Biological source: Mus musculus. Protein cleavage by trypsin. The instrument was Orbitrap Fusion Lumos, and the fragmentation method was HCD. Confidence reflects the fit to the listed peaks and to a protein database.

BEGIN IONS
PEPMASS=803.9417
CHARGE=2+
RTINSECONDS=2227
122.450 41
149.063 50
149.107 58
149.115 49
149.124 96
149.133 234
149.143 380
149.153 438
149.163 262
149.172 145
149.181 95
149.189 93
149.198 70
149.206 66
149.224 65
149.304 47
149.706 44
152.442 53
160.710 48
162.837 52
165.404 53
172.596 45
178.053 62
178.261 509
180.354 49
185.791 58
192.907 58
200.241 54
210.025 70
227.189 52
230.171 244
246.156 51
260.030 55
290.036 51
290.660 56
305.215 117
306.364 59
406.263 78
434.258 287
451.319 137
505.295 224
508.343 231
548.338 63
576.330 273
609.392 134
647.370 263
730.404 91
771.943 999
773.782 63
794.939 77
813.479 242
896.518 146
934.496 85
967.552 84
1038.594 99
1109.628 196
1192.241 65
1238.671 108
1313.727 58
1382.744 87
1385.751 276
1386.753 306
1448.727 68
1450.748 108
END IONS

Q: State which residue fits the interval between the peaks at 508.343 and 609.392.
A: The gap comes to 101.049. The residue that fits is threonine (T), residue mass 101.048.

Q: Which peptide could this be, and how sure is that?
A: [TMTpro]-EAAAM[Oxidation]GFTGK[TMTpro] (99%)

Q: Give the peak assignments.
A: 451.319 [y1]; 508.343 [y2]; 609.392 [y3]; 813.479 [y5]; 434.258 [b1]; 505.295 [b2]; 576.330 [b3]; 647.370 [b4]; 896.518 [y6-CH4SO]; 967.552 [y7-CH4SO]; 1038.594 [y8-CH4SO]; 1109.628 [y9-CH4SO]; 730.404 [b5-CH4SO]; 934.496 [b7-CH4SO]; 406.263 [a1]; 548.338 [a3]; 771.943 [precursor-CH4SO++]; 794.939 [precursor-H2O++]; 305.215 [intact tag]

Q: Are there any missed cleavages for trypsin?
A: No missed sites.

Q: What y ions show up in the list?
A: y1, y2, y3 and y5.